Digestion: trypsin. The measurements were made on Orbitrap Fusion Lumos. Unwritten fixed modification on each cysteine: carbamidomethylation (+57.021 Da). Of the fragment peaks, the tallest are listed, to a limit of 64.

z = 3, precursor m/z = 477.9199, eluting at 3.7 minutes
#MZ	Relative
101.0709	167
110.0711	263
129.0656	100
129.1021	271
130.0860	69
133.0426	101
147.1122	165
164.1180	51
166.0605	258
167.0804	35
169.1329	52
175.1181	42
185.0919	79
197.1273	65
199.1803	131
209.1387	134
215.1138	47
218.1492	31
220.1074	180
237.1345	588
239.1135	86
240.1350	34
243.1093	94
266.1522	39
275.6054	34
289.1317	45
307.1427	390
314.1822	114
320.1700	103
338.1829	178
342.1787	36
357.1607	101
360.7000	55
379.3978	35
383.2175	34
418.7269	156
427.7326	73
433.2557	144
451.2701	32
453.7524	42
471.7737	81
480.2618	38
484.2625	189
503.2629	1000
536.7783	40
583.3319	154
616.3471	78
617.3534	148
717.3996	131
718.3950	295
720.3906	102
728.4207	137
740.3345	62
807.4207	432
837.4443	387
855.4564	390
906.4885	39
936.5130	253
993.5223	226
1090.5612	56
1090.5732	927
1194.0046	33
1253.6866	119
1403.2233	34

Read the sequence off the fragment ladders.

Precursor neutral mass is 1430.738 Da (m/z 477.9199, charge state 3+).

Reading the y ions from the C-terminus, with water plus a proton (19.018) as the start:
y1 175.1181: +156.1003 = R
y3 383.2175: +208.0994 = possibly A + H (order not shown)
y4 484.2625: +101.0450 = T
y5 583.3319: +99.0694 = V
y6 720.3906: +137.0587 = H
y7 807.4207: +87.0301 = S
y8 906.4885: +99.0678 = V
y9 993.5223: +87.0338 = S
y10 1090.5732: +97.0509 = P
Final y -> MH+: 341.17 = a stretch that the mass alone does not identify

Stepping through the b ions from the N-terminus, beginning from a proton (1.007):
b 129.0656: +128.0583 = possibly Q, or A + G (order not shown)
b 243.1093: +114.0437 = maybe N, or G + G
b 342.1787: +99.0694 = V

The steps fix {128.0583}{114.0437}VPSVSHVT{208.0994}R, where a mass stands for residues that they leave open.

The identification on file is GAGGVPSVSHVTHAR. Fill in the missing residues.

128.0583 = GA (calculated 128.059)
114.0437 = GG (calculated 114.043)
208.0994 = HA (calculated 208.096)
Peptide mass: 1430.738 Da (calculated).

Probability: 0.99
Marked peaks: 175.1181 y1, 383.2175 y3, 484.2625 y4, 583.3319 y5, 720.3906 y6, 360.7000 y6 2+, 807.4207 y7, 906.4885 y8, 453.7524 y8 2+, 993.5223 y9, 1090.5732 y10, 129.0656 b2, 243.1093 b4, 342.1787 b5, 536.7783 y10-H2O 2+, 101.0709 a2, 215.1138 a4, 314.1822 a5, 110.0711 immonium H
Likely also present: VHTIPVCK (2+, m/z 477.27): 147.1122 y1, 237.1345 b2, 307.1427 y2, 338.1829 b3, 451.2701 b4, 503.2629 y4, 616.3471 y5, 717.3996 y6